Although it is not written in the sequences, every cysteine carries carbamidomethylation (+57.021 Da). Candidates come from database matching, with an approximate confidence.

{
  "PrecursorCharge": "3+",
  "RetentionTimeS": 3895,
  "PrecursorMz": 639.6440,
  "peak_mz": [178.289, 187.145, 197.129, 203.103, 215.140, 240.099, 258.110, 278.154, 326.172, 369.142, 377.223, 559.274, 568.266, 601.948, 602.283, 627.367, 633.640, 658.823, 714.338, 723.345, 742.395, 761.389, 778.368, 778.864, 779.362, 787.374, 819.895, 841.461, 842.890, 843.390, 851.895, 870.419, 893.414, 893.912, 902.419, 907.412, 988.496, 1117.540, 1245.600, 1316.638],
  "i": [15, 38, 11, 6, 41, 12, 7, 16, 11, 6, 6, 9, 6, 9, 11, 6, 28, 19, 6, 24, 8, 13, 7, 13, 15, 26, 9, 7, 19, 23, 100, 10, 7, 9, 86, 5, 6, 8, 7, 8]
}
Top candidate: ITEQEAQEM[Oxidation]VDHLVMK 99%
Mods: oxidation on M9 | Calculated mass: 1915.9019 Da | Precursor mass error: +4.3 ppm | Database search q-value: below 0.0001 | From protein: Formate acetyltransferase 1 (pflB, P09373) | Observed mass: 1915.910 Da | Residues whose order the peaks leave open: H12-L13, M15-K16
Ions assigned: y2 (278.154); y3 (377.223); y5 (627.367); y6 (742.395); y7 (841.461); y8 (988.496); y9 (1117.540); y9 2+ (559.274); y10 (1245.600); y11 (1316.638); y11 2+ (658.823); y12 2+ (723.345); y13 2+ (787.374); y14 2+ (851.895); y14 3+ (568.266); y15 2+ (902.419); y15 3+ (601.948); b2 (215.140); y12-H2O 2+ (714.338); y13-H2O 2+ (778.368); y13-NH3 2+ (778.864); y14-CH4SO 2+ (819.895); y14-H2O 2+ (842.890); y15-CH4SO 2+ (870.419); y15-H2O 2+ (893.414); y15-NH3 2+ (893.912); b2-H2O (197.129); b3-H2O (326.172); a2 (187.145); prec-H2O 3+ (633.640); internal-EQ-H2O (240.099); internal-EQ (258.110); y15 3+ iso1 (602.283); y13-NH3 2+ iso1 (779.362); y14-H2O 2+ iso1 (843.390)

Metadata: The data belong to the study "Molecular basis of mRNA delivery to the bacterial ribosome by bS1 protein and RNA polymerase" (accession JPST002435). Taxon: Escherichia coli. The sample: fraction: peptide SEC fraction 10. Protease for the digest: trypsin. Mass spectrometer Orbitrap Fusion Lumos, fragmentation HCD.